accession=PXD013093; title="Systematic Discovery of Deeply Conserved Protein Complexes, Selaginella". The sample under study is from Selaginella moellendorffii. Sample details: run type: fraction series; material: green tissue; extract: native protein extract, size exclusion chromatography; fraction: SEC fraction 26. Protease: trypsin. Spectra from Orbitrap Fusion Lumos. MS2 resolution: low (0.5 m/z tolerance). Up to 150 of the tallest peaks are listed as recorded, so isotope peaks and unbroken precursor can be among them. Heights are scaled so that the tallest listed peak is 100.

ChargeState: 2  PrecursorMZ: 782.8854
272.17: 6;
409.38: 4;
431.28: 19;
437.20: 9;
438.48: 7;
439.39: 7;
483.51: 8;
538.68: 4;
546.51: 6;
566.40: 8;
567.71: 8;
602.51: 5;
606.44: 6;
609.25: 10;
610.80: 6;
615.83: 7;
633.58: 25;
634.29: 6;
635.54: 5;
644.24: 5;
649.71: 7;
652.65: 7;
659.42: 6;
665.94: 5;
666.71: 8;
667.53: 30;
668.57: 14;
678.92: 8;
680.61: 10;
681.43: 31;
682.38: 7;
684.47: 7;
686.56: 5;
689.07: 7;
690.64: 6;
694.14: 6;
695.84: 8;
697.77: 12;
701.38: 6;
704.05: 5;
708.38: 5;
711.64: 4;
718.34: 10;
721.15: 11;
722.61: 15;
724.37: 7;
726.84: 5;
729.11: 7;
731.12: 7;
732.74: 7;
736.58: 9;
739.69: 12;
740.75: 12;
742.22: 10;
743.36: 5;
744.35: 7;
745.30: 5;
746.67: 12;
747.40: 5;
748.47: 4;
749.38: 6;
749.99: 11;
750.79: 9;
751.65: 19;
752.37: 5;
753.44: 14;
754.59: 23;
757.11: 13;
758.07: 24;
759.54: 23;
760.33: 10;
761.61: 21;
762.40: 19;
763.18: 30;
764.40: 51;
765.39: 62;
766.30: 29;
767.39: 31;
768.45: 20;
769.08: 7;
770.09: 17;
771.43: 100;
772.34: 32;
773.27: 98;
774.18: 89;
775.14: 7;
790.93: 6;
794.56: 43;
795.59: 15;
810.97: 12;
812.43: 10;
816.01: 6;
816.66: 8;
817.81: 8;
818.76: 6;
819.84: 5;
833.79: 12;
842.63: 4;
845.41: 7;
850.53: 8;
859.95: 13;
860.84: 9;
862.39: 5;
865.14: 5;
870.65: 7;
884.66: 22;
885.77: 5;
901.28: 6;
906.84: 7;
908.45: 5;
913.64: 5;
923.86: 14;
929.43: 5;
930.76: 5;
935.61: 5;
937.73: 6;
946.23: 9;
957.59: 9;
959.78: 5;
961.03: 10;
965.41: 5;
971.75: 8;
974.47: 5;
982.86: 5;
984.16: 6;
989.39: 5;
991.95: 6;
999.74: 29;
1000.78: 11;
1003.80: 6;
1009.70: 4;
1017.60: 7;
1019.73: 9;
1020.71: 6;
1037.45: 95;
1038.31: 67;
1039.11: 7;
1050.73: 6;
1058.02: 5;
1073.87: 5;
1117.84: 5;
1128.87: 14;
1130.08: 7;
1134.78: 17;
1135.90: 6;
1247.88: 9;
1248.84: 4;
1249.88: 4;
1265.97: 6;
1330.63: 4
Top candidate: GIEHEDLPQDLGNK
Reliability: tentative
Also possible: GIEHEDIPQDLGNK - tentative
Peak identities under the best match: 431.28 y(4), 546.51 y(5) +D, 771.43 y(7) +PQ, 884.66 y(8) +L, 999.74 y(9) +D, 1128.87 y(10) +E, 633.58 y(11)++ +H, 437.20 b(4), 566.40 b(5) +E, 681.43 b(6) +D, 794.56 b(7) +L, 1019.73 b(9) +PQ, 1134.78 b(10) +D, 753.44 y(7)-H2O, 409.38 a(4), 754.59 y(13)++ or y(7)-NH3, 1247.88 b(11) or y(11)-H2O, 682.38 b(6) M+1, 772.34 y(7) M+1, 795.59 b(7) M+1, 885.77 y(8) M+1, 1000.78 y(9) M+1, 1020.71 b(9) M+1, 1135.90 b(10) M+1